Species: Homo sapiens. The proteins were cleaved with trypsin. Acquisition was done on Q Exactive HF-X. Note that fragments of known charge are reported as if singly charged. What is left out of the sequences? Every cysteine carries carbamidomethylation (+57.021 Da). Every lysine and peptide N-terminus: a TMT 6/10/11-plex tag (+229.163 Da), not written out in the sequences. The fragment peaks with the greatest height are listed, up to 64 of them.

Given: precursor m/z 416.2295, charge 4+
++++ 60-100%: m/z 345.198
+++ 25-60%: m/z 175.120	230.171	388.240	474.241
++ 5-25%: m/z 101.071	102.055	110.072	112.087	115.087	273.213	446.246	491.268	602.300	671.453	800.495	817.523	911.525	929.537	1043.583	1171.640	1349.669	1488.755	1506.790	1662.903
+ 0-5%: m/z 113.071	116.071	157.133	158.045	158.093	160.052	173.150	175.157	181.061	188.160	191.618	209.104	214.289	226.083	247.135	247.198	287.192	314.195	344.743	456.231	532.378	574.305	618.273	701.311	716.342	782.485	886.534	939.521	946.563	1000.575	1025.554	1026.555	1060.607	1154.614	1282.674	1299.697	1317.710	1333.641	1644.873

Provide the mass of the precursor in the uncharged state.
1660.889 Da = 4 × (m/z − 1.00728).

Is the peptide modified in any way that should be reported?
None.

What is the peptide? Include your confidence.
DEQNEEKRR
Confidence in the match: 0.99
Runners-up: none close

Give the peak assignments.
175.120 (y_1), 344.743 (y_3²⁺), 817.523 (y_4), 946.563 (y_5), 1060.607 (y_6), 1317.710 (y_8), 345.198 (b_1), 474.241 (b_2), 602.300 (b_3), 716.342 (b_4), 158.093 (y_1-NH3), 314.195 (y_2-NH3), 671.453 (y_3-NH3), 800.495 (y_4-NH3), 929.537 (y_5-NH3), 1043.583 (y_6-NH3), 1171.640 (y_7-NH3), 1299.697 (y_8-H2O), 456.231 (b_2-H2O), 446.246 (a_2), 574.305 (a_3), 101.071 (imm Q), 102.055 (imm E), 112.087 (imm R-NH3), 230.171 (whole tag)

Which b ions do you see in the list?
b1, b2, b3 and b4.

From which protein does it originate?
Myosin-11 (MYH11, P35749), residues 1584 to 1592.

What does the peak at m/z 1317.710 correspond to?
The signal at m/z 1317.710 corresponds to y_8, namely the last 8 residues (EQNEEKRR), charge 1+.